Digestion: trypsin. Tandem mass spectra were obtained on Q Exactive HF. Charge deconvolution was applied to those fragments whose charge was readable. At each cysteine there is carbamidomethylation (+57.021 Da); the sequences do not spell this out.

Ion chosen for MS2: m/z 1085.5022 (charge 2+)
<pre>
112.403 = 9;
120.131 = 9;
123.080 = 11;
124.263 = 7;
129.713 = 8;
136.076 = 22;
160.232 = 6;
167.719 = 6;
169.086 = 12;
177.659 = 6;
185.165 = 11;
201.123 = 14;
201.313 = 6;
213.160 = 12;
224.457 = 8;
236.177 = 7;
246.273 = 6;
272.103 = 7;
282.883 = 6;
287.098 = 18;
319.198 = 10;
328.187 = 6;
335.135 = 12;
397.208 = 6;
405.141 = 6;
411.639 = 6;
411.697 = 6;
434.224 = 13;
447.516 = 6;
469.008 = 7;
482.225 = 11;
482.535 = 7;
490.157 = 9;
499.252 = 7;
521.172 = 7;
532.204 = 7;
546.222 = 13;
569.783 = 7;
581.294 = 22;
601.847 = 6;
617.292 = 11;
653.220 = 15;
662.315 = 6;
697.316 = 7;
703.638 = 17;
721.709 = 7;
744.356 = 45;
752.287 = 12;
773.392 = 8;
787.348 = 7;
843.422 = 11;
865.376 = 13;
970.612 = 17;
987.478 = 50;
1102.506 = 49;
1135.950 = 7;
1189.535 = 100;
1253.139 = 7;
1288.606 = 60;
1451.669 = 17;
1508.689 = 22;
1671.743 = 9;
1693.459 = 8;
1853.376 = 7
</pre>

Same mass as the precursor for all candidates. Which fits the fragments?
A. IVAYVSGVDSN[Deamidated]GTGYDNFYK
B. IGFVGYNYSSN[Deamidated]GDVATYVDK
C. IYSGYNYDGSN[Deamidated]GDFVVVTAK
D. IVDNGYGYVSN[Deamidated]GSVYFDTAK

The answer is IVDNGYGYVSN[Deamidated]GSVYFDTAK, option D.

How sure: 99%
Matched peaks:
1189.535 → y11+
1288.606 → y12+
987.478 → y9+
1102.506 → y10+
744.356 → y6+
581.294 → y5+
1508.689 → y14+
136.076 → immonium Y
287.098 → internal DNG
1451.669 → y13+
201.123 → y2-NH3+
434.224 → y4+
865.376 → b8-NH3+
213.160 → b2+
335.135 → internal NGY
843.422 → y7+
185.165 → a2+
482.225 → b5-NH3+
319.198 → y3+
1671.743 → y15+
499.252 → b5+
328.187 → b3+
662.315 → b6+